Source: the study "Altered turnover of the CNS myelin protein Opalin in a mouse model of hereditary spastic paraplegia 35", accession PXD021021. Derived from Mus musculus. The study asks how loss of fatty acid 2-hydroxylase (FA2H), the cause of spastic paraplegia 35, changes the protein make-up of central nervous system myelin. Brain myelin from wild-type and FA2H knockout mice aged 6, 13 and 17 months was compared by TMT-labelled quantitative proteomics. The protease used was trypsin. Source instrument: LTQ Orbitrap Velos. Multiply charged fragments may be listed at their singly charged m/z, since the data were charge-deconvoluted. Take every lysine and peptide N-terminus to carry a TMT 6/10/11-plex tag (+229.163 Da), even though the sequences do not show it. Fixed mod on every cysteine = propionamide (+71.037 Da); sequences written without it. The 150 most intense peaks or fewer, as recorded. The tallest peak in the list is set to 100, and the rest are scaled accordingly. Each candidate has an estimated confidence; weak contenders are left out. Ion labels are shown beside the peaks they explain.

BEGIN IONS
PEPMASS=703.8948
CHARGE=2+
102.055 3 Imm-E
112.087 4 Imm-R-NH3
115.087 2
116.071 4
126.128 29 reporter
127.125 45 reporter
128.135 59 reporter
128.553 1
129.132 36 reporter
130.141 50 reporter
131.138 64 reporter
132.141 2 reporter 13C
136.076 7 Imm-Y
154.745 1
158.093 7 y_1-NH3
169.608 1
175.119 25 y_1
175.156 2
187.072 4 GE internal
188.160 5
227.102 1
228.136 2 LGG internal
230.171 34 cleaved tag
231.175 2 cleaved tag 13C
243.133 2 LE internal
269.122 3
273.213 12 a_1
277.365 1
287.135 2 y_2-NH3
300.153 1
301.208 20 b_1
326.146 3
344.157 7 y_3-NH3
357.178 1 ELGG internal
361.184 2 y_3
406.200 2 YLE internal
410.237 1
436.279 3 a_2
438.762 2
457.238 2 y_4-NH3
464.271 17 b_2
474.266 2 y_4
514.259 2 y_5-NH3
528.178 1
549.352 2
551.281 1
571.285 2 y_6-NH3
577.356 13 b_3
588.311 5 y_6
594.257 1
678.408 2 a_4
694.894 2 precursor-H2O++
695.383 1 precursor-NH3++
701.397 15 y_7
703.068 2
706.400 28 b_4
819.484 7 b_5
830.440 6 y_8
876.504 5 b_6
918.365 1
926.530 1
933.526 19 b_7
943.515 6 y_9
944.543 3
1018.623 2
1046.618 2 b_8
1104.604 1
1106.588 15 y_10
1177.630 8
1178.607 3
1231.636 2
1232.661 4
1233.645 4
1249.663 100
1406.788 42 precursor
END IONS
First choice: AYLELGGLGER
Chance of being right: 0.50
Other contenders: AYIELGGLGER (confidence 0.50)
Precursor neutral mass: 1405.775 Da